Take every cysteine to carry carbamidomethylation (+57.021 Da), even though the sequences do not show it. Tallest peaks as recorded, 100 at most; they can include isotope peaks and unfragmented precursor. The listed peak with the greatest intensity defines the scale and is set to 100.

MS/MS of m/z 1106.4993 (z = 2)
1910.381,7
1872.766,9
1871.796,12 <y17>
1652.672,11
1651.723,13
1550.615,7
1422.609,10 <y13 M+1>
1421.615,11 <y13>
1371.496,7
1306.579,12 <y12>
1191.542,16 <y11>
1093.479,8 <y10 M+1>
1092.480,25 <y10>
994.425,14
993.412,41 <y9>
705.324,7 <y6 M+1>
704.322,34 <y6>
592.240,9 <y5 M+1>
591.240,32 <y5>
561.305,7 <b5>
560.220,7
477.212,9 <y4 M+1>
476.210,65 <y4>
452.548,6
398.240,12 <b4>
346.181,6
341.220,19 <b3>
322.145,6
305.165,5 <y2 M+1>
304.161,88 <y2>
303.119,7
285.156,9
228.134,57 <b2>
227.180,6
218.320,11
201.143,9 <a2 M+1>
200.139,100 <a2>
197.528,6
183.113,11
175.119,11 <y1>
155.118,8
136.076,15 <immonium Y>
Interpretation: NILGYTEDDVVSSDLN[Deamidated]GDER
Confidence: near certain, 99%
Modified residues: deamidation on N16 | Theoretical neutral mass: 2210.9815 Da | Mass error: +1.1 ppm | Backbone bonds with an ion: 14 of 19 | Observed mass: 2210.984 Da | Order not fixed by the main ion series: N1-I2, T6-E7, S12-D14, G17-D18

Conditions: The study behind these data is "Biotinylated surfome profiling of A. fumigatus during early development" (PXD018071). The analysed material came from Aspergillus fumigatus CEA10. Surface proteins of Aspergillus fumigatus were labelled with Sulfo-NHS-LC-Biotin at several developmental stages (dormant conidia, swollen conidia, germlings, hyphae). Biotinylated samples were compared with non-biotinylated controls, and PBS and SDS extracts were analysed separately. Peptides were generated by digestion with trypsin. Spectrometer: Q Exactive HF.